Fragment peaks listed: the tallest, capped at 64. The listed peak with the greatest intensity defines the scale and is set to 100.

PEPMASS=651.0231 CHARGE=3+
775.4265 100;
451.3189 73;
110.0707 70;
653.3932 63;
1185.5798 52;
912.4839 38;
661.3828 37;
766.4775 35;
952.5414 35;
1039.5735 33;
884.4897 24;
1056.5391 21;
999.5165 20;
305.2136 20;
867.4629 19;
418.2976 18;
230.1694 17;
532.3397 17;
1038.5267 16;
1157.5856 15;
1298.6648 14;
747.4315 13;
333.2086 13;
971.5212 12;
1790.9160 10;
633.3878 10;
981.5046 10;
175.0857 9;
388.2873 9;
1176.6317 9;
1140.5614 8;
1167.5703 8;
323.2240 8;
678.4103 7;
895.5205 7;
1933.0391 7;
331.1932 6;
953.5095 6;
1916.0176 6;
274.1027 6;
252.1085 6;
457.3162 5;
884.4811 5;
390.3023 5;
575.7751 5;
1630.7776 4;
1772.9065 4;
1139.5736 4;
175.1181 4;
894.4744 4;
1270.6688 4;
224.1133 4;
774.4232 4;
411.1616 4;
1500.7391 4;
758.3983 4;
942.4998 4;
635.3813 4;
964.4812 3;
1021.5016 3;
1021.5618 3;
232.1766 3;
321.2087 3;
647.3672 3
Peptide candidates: {"[+304.2071]-LNENHSGELW[+15.9949]K[+304.2071]": 0.90}
PTMs: a TMTpro tag on the N-terminus, oxidation on W10 and a TMTpro tag on K11 | Calculated monoisotopic mass: 1950.0456 Da | Mass error: +0.9 ppm | Intensity explained: 82% | Cleavages seen: 10 of 10 | Protein match: Scaffold protein ILK (Ilk, O55222) | Precursor neutral mass: 1950.047 Da
Peak annotations:
110.0707: imm(H)
224.1133: internal-NH-CO
252.1085: internal-NH
274.1027: internal-SGE
305.2136: intact tag
390.3023: a1
411.1616: internal-HSGE
418.2976: b1
451.3189: y1
532.3397: b2
633.3878: a3
635.3813: y2-H2O
653.3932: y2
661.3828: b3
747.4315: a4
758.3983: b4-NH3
766.4775: y3
775.4265: b4
884.4897: a5
894.4744: b5-H2O
895.5205: y4
912.4839: b5
952.5414: y5
971.5212: a6
981.5046: b6-H2O
999.5165: b6
1021.5618: y6-H2O
1038.5267: b7-H2O
1039.5735: y6
1056.5391: b7
1157.5856: a8
1167.5703: b8-H2O
1176.6317: y7
1185.5798: b8
1270.6688: a9
1298.6648: b9
1500.7391: b10

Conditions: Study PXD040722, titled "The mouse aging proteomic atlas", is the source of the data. The material is from Mus musculus. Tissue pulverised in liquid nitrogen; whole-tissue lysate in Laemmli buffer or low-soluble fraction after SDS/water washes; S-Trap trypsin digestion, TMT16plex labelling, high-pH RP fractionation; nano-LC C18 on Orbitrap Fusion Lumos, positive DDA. Experimental condition: strain: C57BL/6J; genotype: wild type; mixed in run: ages 6, 15, 24 and 30 months. The proteins underwent trypsin digestion. Recorded on Orbitrap Fusion Lumos.